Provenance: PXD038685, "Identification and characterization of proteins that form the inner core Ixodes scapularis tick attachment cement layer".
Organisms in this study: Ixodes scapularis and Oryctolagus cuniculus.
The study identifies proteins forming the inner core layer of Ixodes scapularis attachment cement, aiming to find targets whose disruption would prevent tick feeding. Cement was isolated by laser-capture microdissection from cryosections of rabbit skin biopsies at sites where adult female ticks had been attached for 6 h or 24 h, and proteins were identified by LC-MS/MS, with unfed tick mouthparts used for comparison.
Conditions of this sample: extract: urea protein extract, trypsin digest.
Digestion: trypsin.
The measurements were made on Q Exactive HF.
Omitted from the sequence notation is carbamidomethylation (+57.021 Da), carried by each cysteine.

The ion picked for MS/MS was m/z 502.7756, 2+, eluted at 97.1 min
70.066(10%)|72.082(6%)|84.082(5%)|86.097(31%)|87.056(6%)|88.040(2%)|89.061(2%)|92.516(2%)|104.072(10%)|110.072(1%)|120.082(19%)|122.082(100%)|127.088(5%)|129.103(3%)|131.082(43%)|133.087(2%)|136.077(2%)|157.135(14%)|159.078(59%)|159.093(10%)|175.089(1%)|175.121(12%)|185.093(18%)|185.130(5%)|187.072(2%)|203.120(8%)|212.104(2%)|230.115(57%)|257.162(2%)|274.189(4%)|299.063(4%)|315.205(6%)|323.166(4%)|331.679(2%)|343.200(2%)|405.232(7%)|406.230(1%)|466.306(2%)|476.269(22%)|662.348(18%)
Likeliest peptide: SAALWAMVR
Confidence: 0.99
Molecular formula: C45H73N13O11S; Mass error: +9.3 ppm; Backbone bonds with an ion: 7 of 8; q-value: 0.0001; Neutral mass: 1003.537 Da; Order not shown by the fragments: S1-A2
Peak identities:
* 175.12 = y1 +R
* 274.19 = y2 +V
* 405.23 = y3 +M
* 476.27 = y4 +A
* 662.35 = y5 +W
* 331.68 = y5²⁺
* 159.08 = b2 +SA
* 230.12 = b3 +A
* 343.20 = b4 +L
* 257.16 = y2-NH3
* 323.17 = y5-NH3²⁺
* 212.10 = b3-H2O
* 131.08 = a2
* 315.21 = a4
* 157.14 = int AL-CO
* 185.13 = int AL
* 72.08 = imm(V)
* 86.10 = imm(L/I)
* 159.09 = imm(W)